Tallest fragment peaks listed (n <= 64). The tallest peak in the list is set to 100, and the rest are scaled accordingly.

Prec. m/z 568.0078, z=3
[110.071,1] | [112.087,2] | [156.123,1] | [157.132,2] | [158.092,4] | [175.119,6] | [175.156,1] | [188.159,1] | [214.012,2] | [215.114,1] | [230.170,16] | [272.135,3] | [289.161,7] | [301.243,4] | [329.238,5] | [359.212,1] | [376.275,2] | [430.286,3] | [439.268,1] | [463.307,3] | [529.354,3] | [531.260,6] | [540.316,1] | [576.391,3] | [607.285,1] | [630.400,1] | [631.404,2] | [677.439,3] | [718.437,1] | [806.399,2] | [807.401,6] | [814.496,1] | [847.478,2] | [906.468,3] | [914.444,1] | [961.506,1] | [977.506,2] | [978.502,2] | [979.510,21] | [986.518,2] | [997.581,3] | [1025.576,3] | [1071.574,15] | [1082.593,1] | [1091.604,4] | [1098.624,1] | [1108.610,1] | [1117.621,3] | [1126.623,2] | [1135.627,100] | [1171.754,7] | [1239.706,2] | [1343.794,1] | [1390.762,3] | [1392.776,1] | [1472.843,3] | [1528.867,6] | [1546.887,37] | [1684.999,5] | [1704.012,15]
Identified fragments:
intact tag 230.17
y6+ 1171.75
b3+ 531.26
y4+ 677.44
y2+ 463.31
y3+ 576.39
a5+ 997.58
b5+ 1025.58
y1+ 376.28
b7+ 1239.71
b6+ 1126.62
b1+ 359.21
a6+ 1098.62
immonium H 110.07
b6-H2O+ 1108.61
y8+ 1343.79
y5+ 814.50
First choice: [TMT6plex]-EGDK[TMT6plex]HTLSK[TMT6plex]
Conf.: 0.90
Modified residues: a TMT 6/10/11-plex tag on the N-terminus, a TMT 6/10/11-plex tag on K4 and a TMT 6/10/11-plex tag on K9; Intensity explained: 16%; Precursor neutral mass: 1701.002 Da

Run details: The specimen is from Homo sapiens. Conditions of this sample: material: esophageal biopsy; multiplexed: Barrett's esophagus, paired adjacent normal and non-Barrett's control biopsies. Proteins were subjected to digestion with trypsin. Spectra from Q Exactive HF-X. Peaks come from MaxQuant's processed lists, in which most multiply charged fragments are given as 1+.